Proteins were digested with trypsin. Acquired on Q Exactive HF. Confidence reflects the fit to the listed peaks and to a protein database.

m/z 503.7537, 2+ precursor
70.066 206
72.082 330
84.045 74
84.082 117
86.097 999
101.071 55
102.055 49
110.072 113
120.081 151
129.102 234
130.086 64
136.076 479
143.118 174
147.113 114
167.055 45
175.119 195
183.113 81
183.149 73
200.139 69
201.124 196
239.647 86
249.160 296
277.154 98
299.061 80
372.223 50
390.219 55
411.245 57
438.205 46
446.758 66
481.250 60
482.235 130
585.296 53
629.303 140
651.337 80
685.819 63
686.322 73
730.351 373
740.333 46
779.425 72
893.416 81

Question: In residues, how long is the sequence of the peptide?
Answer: Residues: 8.

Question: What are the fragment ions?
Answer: y1 +R = 175.119, y4 +GSY = 482.235, y5 +F = 629.303, y6 +T = 730.351, y7 +Y = 893.416, b2 +IY = 277.154, y7-H2O++ = 438.205, a2 = 249.160, imm. L/I = 86.097, imm. F = 120.081, imm. Y = 136.076

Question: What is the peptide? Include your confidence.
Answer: IYTFGSYR
ID confidence: 99%

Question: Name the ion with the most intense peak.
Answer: The signal at m/z 86.097 is annotated imm. L/I: the immonium ion of leucine or isoleucine.

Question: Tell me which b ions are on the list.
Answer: b2.

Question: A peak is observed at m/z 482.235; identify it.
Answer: For m/z 482.235, the assignment is y4: the last 4 residues (GSYR), charge 1+.

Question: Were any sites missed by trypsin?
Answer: The peptide contains none.